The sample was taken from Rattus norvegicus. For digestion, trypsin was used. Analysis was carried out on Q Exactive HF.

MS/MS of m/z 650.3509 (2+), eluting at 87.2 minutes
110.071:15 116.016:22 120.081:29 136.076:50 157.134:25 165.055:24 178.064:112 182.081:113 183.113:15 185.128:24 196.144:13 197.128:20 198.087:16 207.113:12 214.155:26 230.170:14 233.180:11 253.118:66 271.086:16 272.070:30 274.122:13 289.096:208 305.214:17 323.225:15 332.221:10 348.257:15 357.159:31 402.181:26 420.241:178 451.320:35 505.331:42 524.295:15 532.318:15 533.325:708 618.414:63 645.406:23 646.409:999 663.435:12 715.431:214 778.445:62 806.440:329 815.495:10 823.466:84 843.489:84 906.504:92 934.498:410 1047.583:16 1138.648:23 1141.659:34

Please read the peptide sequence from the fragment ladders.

Precursor neutral mass is 1298.687 Da (m/z 650.3509, charge state 2+).

Starting from a proton (1.007), the b series reads from the N-terminus:
b1 420.241: +419.234 = D with the terminal +304.21
b2 533.325: +113.084 = L/I
b3 646.409: +113.084 = L/I
b4 806.440: +160.031 = C(+57.02)
b5 934.498: +128.058 = Q
b6 1047.583: +113.085 = L/I
The gap from the last b ion to the whole peptide (MH+, less water) is 234.10, which corresponds to a gap, perhaps A + Y, or F + S, or H + P

Together the steps give [TMTpro]-DLLC[Carbamidomethyl]QL{234.10}, with each open stretch written as its mass. L is written for L/I.

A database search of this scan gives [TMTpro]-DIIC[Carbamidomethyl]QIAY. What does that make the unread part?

234.10 Da is AY, whose residues add up to 234.100.
The whole peptide comes to 1298.687 Da, against 1298.687 measured.

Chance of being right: 0.99
Assigned peaks:
136.076 Y immonium
157.134 int. IA-CO
182.081 y(1)
185.128 int. IA
253.118 y(2)
274.122 int. IC[Carbamidomethyl]
289.096 int. C[Carbamidomethyl]Q
305.214 tag ion
402.181 int. IC[Carbamidomethyl]Q
420.241 b(1)
505.331 a(2)
533.325 b(2)
618.414 a(3)
646.409 b(3)
778.445 a(4)
806.440 b(4)
906.504 a(5)
934.498 b(5)
1047.583 b(6)